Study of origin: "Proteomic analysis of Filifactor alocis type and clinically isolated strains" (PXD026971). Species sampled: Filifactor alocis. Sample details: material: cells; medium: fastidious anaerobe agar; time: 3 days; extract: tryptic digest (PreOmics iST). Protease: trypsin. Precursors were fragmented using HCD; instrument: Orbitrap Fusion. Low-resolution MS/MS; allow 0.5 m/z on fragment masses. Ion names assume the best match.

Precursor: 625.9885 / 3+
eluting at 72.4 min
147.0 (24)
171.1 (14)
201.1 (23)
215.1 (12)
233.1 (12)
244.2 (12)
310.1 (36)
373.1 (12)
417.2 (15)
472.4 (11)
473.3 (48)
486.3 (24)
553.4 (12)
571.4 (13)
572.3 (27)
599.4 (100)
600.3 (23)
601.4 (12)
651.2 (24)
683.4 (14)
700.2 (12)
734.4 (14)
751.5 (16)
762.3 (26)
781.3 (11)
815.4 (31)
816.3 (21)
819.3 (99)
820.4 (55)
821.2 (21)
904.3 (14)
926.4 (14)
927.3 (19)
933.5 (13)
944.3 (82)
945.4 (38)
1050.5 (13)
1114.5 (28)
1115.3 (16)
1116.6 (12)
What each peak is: 147.0 [y1] | 310.1 [y2] | 473.3 [y3] | 572.3 [y4] | 700.2 [y5] | 815.4 [y6] | 944.3 [y7] | 1114.5 [y9] | 486.3 [b4] | 599.4 [b5] | 762.3 [b6] | 819.3 [b7] | 683.4 [y5-17] | 926.4 [y7-18] | 571.4 [a5] | 734.4 [a6] | 600.3 [b5 M+1] | 820.4 [b7 M+1] | 945.4 [y7 M+1]
Ranked matches:
* RDLTIYGIEDQVYYK, very strong
Mods: none; Molecular formula: C86H130N20O27; Calculated monoisotopic mass: 1874.9414 Da; Precursor mass error: +1.2 ppm; Share of listed intensity explained: 69%; Bond coverage: 11 of 14; Protein's organism: Filifactor alocis; Measured neutral mass: 1874.944 Da; Residues the ladder does not order: R1-T4